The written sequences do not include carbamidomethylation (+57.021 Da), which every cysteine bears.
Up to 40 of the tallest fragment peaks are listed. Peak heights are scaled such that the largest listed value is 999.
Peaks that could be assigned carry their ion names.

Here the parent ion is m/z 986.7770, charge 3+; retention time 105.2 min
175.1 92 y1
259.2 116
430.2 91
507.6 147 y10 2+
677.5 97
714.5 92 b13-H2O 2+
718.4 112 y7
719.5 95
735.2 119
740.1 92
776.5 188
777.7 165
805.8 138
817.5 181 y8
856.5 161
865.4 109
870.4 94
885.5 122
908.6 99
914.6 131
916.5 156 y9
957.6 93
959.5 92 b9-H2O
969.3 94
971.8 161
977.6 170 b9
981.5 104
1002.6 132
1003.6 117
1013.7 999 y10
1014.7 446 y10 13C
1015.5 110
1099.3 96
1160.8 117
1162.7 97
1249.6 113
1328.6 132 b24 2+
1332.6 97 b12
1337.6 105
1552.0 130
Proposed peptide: NDADDESETPEELEEEIPVVICAAAGR
Confidence in the match: high
PTMs: only the fixed ones
Calculated monoisotopic mass: 2957.3084 Da
Share of listed intensity explained: 45%
Cleavages seen: 8 of 26

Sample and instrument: For digestion, trypsin was used. Instrument used: Orbitrap Eclipse. Fragments were measured at unit resolution, so match them within 0.5 m/z.